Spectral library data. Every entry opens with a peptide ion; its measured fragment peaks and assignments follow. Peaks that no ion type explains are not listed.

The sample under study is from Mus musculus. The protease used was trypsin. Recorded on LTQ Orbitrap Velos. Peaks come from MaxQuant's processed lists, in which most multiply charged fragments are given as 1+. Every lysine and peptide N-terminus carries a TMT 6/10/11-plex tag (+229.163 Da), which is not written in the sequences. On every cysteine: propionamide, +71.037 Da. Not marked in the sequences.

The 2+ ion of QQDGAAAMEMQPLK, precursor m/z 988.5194
• 104.053, 763 <immonium M>
• 230.170, 9113 <whole tag>
• 330.233, 2269 <a(1)>
• 358.228, 3317 <b(1)>
• 376.277, 5770 <y(1)>
• 486.286, 1263 <b(2)>
• 489.361, 904 <y(2)>
• 586.413, 10000 <y(3)>
• 601.312, 4803 <b(3)>
• 658.340, 959 <b(4)>
• 697.442, 684 <y(4)-NH3>
• 701.375, 1254 <a(5)>
• 714.471, 1076 <y(4)>
• 729.372, 2739 <b(5)>
• 800.413, 3662 <b(6)>
• 845.514, 732 <y(5)>
• 871.451, 4333 <b(7)>
• 974.569, 542 <y(6)>
• 1002.477, 1822 <b(8)>
• 1103.531, 531 <a(9)>
• 1131.531, 4026 <b(9)>
• 1176.645, 631 <y(8)>
• 1262.557, 1359 <b(10)>
• 1375.723, 852 <y(11)>
• 1390.639, 2972 <b(11)>
• 1976.030, 2812 <precursor>
Confidence in the match: 0.99